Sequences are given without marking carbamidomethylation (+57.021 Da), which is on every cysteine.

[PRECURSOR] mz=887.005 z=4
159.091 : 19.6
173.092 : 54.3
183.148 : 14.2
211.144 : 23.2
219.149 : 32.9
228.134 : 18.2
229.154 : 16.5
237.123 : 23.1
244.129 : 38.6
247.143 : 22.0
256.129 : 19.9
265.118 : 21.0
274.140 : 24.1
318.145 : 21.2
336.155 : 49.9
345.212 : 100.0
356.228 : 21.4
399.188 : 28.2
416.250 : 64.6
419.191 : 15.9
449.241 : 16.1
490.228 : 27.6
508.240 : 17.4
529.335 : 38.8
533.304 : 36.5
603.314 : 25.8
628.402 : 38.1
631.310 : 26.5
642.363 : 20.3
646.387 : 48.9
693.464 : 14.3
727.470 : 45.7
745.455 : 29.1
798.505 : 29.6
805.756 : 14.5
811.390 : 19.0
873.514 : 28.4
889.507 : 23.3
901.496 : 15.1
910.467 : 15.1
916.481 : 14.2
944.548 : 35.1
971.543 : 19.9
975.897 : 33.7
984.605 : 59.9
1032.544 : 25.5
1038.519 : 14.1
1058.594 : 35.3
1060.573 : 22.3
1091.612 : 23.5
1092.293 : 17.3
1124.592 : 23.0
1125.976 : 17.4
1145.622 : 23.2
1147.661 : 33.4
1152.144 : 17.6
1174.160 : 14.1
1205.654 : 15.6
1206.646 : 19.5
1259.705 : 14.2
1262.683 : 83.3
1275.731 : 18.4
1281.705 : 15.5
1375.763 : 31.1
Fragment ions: [(345.212, "y3+"), (416.250, "y4+"), (529.335, "y5+"), (628.402, "y6+"), (727.470, "y7+"), (798.505, "y8+"), (984.605, "y10+"), (1147.661, "y11+"), (1275.731, "y12+"), (173.092, "b2+"), (274.140, "b3+"), (508.240, "b5+"), (944.548, "b9+"), (256.129, "b3-H2O+"), (419.191, "b4-H2O+"), (490.228, "b5-H2O+"), (603.314, "b6-H2O+"), (318.145, "internal ATY-H2O"), (336.155, "internal ATY"), (356.228, "internal KLN"), (449.241, "internal TYAL"), (693.464, "internal PLIQKI")]
Sequence: TATYALPLIQKILNSKLNASEQYVSAVVLAPTK
Posterior probability: 90%
Formula: C162H270N40O48
Calculated mass: 3543.9916 Da
Backbone bonds with an ion: 13 of 32
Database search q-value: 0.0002

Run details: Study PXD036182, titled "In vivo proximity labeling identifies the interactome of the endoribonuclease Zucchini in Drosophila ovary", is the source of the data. The sample was prepared from Drosophila melanogaster. Recorded for this sample: material: ovary; genotype: transgenic Zucchini-TurboID; treatment: bait: Zucchini-TurboID; extract: streptavidin-enriched biotinylated peptides. Protein digestion was performed with trypsin. The peptide ions were fragmented by HCD; the mass spectrometer was Orbitrap Eclipse.